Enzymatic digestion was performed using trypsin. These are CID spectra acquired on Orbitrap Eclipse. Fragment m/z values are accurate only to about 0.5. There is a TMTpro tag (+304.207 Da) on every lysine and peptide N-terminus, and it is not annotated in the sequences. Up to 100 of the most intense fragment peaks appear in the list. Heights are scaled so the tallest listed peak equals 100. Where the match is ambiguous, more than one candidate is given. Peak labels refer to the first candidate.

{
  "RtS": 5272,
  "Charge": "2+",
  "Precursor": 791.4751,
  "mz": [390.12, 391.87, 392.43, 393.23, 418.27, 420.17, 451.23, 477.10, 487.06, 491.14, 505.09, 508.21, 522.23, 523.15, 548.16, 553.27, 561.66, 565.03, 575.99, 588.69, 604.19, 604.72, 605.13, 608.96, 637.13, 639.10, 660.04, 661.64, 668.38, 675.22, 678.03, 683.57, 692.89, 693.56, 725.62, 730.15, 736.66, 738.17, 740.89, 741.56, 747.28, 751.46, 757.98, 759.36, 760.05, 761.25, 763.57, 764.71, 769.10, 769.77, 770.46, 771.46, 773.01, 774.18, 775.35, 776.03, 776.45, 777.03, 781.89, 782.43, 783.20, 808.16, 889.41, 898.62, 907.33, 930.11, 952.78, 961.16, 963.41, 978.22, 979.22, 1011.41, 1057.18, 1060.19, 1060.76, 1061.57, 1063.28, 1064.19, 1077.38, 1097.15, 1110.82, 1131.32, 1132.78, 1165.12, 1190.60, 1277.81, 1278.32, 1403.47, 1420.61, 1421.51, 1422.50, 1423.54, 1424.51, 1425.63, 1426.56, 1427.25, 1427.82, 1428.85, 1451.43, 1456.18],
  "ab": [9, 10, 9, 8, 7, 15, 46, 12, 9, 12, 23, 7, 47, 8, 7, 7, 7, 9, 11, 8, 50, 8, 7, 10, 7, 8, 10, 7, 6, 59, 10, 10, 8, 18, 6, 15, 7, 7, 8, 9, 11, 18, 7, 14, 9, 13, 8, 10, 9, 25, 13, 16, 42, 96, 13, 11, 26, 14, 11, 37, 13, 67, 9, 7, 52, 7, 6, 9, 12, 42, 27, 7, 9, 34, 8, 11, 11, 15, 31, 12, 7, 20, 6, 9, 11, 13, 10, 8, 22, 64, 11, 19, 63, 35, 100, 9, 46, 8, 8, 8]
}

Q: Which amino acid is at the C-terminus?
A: Lysine [K].

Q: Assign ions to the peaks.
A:
451.23 → y1 +K
522.23 → y2 +A
637.13 → y3 +D
808.16 → y5 +GN
907.33 → y6 +V
978.22 → y7 +A
1077.38 → y8 +V
1190.60 → y9 +I
391.87 → b1 +S
505.09 → b2 +I
604.19 → b3 +V
675.22 → b4 +A
774.18 → b5 +V
1060.19 → b8 +GND
1131.32 → b9 +A
487.06 → b2-H2O
477.10 → a2
782.43 → prec-H2O^2
523.15 → y2 13C
775.35 → b5 13C
979.22 → y7 13C

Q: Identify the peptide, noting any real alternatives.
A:
- SIVAVGNDAK (confidence 99%)

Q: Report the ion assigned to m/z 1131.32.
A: At m/z 1131.32: b9, corresponding to the first 9 residues (SIVAVGNDA), charge 1+.

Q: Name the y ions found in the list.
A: y1, y2, y3, y5, y6, y7, y8 and y9.

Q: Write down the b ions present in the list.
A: b1, b2, b3, b4, b5, b8 and b9.

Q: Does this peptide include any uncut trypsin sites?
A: None.